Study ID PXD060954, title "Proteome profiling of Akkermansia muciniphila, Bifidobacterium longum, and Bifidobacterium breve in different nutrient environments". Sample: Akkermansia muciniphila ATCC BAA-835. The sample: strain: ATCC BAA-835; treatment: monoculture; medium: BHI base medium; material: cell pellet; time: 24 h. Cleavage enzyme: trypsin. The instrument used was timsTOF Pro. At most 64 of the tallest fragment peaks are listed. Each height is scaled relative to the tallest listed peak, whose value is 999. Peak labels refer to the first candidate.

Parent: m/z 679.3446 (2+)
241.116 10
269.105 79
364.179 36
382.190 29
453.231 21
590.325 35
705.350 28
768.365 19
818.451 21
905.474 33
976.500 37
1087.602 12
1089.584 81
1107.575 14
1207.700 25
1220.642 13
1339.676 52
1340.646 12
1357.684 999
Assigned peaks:
y5 590.325
y6 705.350
y7 818.451
y8 905.474
y9 976.500
y10 1089.584
y11 1220.642
b2 269.105
b3 382.190
b4 453.231
b7 768.365
b3-H2O 364.179
a2 241.116
parent 1357.684
Peptide candidates:
  HMLASLDQSLSR (very high)
Modified residues: none; Molecular formula: C56H96N18O19S; Calculated mass: 1356.6820 Da; Share of listed intensity explained: 93%; Backbone bonds with an ion: 7 of 11; Order not shown by the fragments: Q8-R12